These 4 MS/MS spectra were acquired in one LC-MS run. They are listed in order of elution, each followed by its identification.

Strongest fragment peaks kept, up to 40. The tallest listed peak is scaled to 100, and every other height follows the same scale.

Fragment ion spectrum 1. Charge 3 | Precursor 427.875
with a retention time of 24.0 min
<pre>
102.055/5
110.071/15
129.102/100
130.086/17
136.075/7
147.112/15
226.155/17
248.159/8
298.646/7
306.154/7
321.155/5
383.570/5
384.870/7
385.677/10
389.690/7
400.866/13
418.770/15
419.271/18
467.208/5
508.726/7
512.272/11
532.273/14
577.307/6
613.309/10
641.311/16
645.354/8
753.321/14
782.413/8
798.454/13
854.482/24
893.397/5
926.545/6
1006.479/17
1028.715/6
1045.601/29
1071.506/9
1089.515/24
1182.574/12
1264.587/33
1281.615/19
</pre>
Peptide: KM(ox)LDHEYTTK
Reliability: firm
Labelled peaks:
y1-H2O: 129.102
y9-CH4SO: 1089.515
precursor: 1281.615
y8: 1006.479
y1-NH3: 130.086
b5: 641.311
y1: 147.112
Imm-H: 110.071
b6-NH3: 753.321
y4: 512.272
a5: 613.309
b6^2+: 385.677
b9-CH4SO: 1071.506
y2: 248.159
Imm-Y: 136.075
y6^2+: 389.690
b8-H2O^2+: 508.726
b5-CH4SO: 577.307
b7^2+: 467.208
b5^2+: 321.155
y7: 893.397
Imm-E: 102.055

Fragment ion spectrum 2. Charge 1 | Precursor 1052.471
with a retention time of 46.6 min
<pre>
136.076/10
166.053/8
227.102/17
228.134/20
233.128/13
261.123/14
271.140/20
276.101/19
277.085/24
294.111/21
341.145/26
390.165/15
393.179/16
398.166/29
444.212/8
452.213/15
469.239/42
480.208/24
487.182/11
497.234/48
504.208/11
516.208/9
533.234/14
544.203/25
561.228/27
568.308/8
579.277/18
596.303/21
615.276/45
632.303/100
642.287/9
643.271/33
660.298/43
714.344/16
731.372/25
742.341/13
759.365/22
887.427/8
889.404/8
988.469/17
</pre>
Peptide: YPENGVVQM(ox)
Reliability: firm
Labelled peaks:
a6: 632.303
int(PENGV): 497.234
b6: 660.298
b6-NH3: 643.271
int(PENG): 398.166
b5: 561.228
int(PEN): 341.145
b5-NH3: 544.203
a7: 731.372
b7: 759.365
y2: 294.111
int(PENGVV): 596.303
int(NGV): 271.140
y2-H2O: 276.101
precursor-CH4SO: 988.469
y3: 393.179
b3: 390.165
a5: 533.234
b2: 261.123
b7-NH3: 742.341
a2: 233.128
b4: 504.208
b4-NH3: 487.182
Imm-Y: 136.076
b6-H2O: 642.287
y8: 889.404
b8: 887.427
y1: 166.053

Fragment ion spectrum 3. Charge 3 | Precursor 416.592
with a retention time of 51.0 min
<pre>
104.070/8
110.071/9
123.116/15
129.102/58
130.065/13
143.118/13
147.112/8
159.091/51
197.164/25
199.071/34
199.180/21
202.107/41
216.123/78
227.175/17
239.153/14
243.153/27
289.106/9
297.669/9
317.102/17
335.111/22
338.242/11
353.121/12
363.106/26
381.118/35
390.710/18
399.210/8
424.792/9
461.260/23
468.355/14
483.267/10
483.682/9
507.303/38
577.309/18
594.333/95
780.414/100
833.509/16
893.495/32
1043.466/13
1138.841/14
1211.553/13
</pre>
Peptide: KILIWSGRFK
Reliability: firm
Labelled peaks:
y6: 780.414
y5: 594.333
y1-H2O: 129.102
Imm-W: 159.091
y4: 507.303
y7: 893.495
y6^2+: 390.710
y5-NH3: 577.309
b4: 468.355
b3-NH3: 338.242
y5^2+: 297.669
y1: 147.112

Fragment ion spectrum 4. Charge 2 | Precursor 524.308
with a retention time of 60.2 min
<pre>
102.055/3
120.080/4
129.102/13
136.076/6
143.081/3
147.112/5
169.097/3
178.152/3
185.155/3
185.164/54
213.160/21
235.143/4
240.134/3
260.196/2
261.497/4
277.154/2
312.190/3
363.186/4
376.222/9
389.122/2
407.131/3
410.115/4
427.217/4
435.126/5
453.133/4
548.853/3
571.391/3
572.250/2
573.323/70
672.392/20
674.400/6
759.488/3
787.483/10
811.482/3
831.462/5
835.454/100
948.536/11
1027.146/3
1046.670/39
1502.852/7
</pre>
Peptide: VIYVPLTDK
Reliability: firm
Labelled peaks:
y7: 835.454
y5: 573.323
a2: 185.164
b2: 213.160
y6: 672.392
y1-H2O: 129.102
y8: 948.536
b3: 376.222
Imm-Y: 136.076
y1: 147.112
y3: 363.186
int(PLTD): 427.217
int(PLT): 312.190
int(IY): 277.154

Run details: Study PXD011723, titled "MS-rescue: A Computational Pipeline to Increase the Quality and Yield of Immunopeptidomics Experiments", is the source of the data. This sample is of Homo sapiens origin. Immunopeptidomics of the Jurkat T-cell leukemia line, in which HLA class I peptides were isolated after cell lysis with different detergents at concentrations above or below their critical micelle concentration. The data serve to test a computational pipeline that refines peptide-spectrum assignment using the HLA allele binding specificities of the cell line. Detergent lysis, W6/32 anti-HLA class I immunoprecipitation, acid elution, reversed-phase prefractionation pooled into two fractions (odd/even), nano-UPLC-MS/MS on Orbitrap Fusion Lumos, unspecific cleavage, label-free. Take into account that no protease digestion was applied to these peptides. The mass spectrometer was Orbitrap Fusion Lumos.